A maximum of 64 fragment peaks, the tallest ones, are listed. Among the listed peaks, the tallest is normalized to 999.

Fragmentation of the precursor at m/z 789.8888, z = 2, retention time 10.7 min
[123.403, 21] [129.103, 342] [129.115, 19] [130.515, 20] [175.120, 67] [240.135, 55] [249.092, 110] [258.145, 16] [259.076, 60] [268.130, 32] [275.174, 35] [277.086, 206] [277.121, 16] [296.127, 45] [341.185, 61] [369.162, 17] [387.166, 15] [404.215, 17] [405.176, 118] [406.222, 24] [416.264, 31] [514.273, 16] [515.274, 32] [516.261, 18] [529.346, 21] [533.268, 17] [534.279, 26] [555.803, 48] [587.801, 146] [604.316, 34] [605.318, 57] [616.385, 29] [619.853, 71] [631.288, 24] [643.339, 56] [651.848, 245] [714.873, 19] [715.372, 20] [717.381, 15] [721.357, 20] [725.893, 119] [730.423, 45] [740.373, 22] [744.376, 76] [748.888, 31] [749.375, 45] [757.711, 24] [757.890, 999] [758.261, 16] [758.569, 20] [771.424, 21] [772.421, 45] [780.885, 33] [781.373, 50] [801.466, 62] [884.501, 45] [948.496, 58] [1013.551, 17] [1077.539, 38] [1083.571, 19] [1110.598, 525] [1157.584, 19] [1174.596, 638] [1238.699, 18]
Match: M(+15.99)EKPEM(+15.99)ANSLGAIR
Match confidence: firm, 99%
Molecular formula: C64H111N19O23S2
Theoretical neutral mass: 1577.7542 Da
Share of listed intensity explained: 74%
Backbone bonds with an ion: 10 of 13
Protein: Asp23 family, cell envelope-related function (DEACI_2502, A0A8S0X617)
Protein positions: 1-14
Taxon: Acididesulfobacillus acetoxydans
Order not fixed by the main ion series: M1-E2, G11-I13
Annotation:
ion	m/z
y1	175.120
y4	416.264
y5	529.346
y6	616.385
y7	730.423
y8	801.466
y9	948.496
y10	1077.539
y11	1174.596
y11^2+	587.801
y12^2+	651.848
b2	277.086
b3	405.176
y9-64	884.501
y11-64	1110.598
y11-64^2+	555.803
y12-64	1238.699
y12-64^2+	619.853
y12-17^2+	643.339
b2-18	259.076
b3-64	341.185
b3-18	387.166
a2	249.092
p-64^2+	757.890
p-18^2+	780.885
p-17^2+	781.373
internal SLG-18	240.135
internal SLG	258.145
R immonium	129.115

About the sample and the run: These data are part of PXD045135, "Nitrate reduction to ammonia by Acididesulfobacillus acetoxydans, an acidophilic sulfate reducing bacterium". The sample is from Acididesulfobacillus acetoxydans. Sample details: strain: DSM 29876; material: cells; medium: anoxic basal medium with glycerol and yeast extract; time: mid-exponential phase; treatment: nitrate as electron acceptor (20 mM nitrate). Cleaved with trypsin. Note that the data were acquired on Orbitrap Exploris 480 with HCD fragmentation.